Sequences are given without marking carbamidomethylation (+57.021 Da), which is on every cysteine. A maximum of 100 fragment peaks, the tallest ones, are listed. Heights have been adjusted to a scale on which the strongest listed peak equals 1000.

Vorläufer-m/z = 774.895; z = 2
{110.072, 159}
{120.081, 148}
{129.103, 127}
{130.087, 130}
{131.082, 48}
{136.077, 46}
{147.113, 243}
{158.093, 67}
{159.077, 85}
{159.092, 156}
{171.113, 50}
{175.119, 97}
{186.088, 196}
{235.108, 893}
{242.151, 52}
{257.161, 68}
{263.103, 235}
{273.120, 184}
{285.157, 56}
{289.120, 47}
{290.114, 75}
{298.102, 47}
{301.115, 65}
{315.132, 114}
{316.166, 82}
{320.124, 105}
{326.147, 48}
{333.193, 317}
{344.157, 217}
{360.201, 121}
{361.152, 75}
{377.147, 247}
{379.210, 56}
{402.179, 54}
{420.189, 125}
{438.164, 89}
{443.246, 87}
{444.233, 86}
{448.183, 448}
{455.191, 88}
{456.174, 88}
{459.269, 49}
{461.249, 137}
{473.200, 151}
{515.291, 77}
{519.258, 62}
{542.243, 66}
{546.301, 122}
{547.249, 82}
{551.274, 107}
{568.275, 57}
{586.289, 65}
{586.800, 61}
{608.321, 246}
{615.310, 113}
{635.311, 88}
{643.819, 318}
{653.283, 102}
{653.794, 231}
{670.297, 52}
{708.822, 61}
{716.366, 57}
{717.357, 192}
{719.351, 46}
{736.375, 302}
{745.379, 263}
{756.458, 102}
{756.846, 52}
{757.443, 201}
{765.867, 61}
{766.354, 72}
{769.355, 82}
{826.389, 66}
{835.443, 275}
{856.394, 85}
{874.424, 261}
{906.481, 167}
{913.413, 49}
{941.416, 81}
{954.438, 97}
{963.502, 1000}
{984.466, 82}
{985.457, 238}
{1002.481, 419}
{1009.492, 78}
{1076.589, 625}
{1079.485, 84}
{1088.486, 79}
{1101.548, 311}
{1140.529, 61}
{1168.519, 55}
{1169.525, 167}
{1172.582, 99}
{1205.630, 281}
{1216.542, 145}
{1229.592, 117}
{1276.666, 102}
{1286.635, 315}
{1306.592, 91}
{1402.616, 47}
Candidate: SANAELGAVW[+3.9949]SVGQR
Confidence: 0.90
Mods: oxidation to kynurenine on W10
Chemical formula: C65H105N21O23
Calculated mass: 1547.7692 Da
Bonds covered: 12 of 14
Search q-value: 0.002
From protein: COP9 signalosome complex subunit 8 (COPS8, A0A1D5P6D2)
Location: 89-103
Protein's organism: Gallus gallus
Residues the ladder does not order: S1-A2, G13-Q14
Identified fragments:
131.082  a2
158.093  y1-NH3
159.077  b2
159.092  imm(W)
175.119  y1
242.151  LGA internal
273.120  b3
285.157  VGQ internal
315.132  NAE internal
326.147  b4-H2O
344.157  b4
360.201  y3
455.191  b5-H2O
456.174  b5-NH3
459.269  y4
473.200  b5
546.301  y5
568.275  b6-H2O
586.289  b6
719.351  y6-NH3
736.375  y6
835.443  y7
906.481  y8
963.502  y9
1076.589  y10
1205.630  y11
1229.592  b13-NH3
1276.666  y12

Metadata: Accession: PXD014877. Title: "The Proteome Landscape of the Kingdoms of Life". The sample: organism: Gallus gallus; fraction: high-pH fraction 7. The peptides result from digestion with trypsin. Precursors were fragmented using HCD; instrument: Q Exactive.